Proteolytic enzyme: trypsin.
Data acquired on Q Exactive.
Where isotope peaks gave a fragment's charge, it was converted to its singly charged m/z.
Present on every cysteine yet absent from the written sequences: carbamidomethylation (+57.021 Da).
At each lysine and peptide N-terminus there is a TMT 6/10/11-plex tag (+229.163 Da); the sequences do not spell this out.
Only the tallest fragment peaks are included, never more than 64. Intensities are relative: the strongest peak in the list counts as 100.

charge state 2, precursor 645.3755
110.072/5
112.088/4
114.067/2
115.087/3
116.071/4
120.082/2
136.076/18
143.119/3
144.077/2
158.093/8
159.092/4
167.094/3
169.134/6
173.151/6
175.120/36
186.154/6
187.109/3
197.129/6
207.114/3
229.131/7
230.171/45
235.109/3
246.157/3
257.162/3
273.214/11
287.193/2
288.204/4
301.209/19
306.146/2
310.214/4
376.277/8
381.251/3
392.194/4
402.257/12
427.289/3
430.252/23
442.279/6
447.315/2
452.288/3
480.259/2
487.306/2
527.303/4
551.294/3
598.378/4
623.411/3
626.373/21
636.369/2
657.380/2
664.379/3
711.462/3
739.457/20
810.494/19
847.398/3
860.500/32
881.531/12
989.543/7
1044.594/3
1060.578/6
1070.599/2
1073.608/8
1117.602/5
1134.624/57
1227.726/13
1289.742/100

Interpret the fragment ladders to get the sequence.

The neutral mass is 1288.736 Da for the 2+ precursor at m/z 645.3755.

y ions read from the C-terminal end; the starting point is water plus a proton (19.018):
y1 175.120: +156.102 = R
y2 246.157: +71.037 = A
y4 480.259: +234.102 = a gap consistent with A + Y, or F + S, or H + P
y5 551.294: +71.035 = A
y6 664.379: +113.085 = L/I
y8 860.500: +196.121 = a gap consistent with P + V
y9 989.543: +129.043 = E
Delta mass, final y ion to intact peptide (MH+): 300.20 = A with the terminal +229.16

b ladder from the N-terminus, baseline proton = 1.007:
b1 301.209: +300.202 = A with the terminal +229.16
b2 430.252: +129.043 = E
b3 527.303: +97.051 = P
b4 626.373: +99.070 = V
b5 739.457: +113.084 = L/I
b6 810.494: +71.037 = A
b7 881.531: +71.037 = A
b8 1044.594: +163.063 = Y
Difference between MH+ less water and the last b ion: 227.14 = a gap consistent with A + R, or L/I + N, or Q + V

Result: AEPVIAAYAR, 1288.734 Da (calculated). Telling L from I takes more than these masses.

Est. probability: 99%
Peak assignments:
175.120	y1
246.157	y2
480.259	y4
551.294	y5
664.379	y6
860.500	y8
989.543	y9
301.209	b1
430.252	b2
527.303	b3
626.373	b4
739.457	b5
810.494	b6
881.531	b7
1044.594	b8
158.093	y1-17
229.131	y2-17
392.194	y3-17
273.214	a1
402.257	a2
598.378	a4
711.462	a5
636.369	p-18^2+
1289.742	p
169.134	internal-PV-28
197.129	internal-PV
207.114	internal-AY-28
235.109	internal-AY
306.146	internal-AAY
310.214	internal-PVI
381.251	internal-PVIA
452.288	internal-PVIAA
112.088	Imm-R-17
136.076	Imm-Y
230.171	tag ion